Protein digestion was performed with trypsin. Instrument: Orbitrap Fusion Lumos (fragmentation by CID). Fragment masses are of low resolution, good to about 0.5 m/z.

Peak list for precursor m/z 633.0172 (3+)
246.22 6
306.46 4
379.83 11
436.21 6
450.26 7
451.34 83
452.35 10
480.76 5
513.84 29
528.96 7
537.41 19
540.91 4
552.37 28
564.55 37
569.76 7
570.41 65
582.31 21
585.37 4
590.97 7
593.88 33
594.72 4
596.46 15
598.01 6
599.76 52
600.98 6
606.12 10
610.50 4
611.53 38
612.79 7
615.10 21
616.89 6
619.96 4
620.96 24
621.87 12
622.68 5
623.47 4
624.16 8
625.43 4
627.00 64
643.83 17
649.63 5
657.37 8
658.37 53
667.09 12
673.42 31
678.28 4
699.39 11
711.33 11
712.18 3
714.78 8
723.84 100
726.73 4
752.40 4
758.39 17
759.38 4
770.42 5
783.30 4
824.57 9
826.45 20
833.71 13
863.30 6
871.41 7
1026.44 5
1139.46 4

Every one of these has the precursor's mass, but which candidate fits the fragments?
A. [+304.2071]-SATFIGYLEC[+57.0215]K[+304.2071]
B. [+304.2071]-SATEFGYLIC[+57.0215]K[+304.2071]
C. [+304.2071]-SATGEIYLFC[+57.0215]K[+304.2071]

[+304.2071]-SATGEIYLFC[+57.0215]K[+304.2071], option C. b and y ion matches: 9 for A, 6 for B and 13 for C.

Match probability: 0.99
What each peak is:
379.83  y3^2+
451.34  y1
452.35  y1 M+1
513.84  b7^2+
564.55  b3
570.41  b8^2+
611.53  y2
627.00  precursor-H2O^3+
643.83  b9^2+
658.37  y8-H2O^2+
723.84  b10^2+
758.39  y3
759.38  y3 M+1
863.30  b6
871.41  y4
1026.44  b7
1139.46  b8